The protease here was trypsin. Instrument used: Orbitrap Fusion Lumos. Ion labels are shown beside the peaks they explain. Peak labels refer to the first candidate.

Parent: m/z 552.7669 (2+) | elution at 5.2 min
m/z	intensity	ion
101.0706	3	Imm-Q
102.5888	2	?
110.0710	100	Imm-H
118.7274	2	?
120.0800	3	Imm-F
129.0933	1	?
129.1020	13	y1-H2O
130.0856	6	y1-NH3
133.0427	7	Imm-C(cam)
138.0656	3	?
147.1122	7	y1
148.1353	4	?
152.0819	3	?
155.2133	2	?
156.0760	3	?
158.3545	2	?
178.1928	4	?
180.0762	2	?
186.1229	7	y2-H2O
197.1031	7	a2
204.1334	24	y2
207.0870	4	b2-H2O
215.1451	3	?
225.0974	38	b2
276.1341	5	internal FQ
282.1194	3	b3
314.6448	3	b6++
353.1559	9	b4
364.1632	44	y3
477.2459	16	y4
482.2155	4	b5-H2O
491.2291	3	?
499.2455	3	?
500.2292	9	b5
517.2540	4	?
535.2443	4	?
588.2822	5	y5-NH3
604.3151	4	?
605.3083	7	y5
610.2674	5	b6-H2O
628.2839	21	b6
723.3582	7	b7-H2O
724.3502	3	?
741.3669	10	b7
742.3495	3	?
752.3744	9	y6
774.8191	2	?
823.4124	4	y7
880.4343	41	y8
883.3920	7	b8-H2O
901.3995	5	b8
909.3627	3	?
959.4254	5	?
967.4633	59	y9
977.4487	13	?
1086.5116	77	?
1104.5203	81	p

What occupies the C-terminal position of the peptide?
K, lysine.

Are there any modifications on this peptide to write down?
Yes (carbamidomethylation on C8).

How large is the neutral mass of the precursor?
Mass (neutral) 1103.519 Da, computed as (m/z − 1.00728) × 2.

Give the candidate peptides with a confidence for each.
  HSGAFQLC[Carbamidomethyl]GK	0.99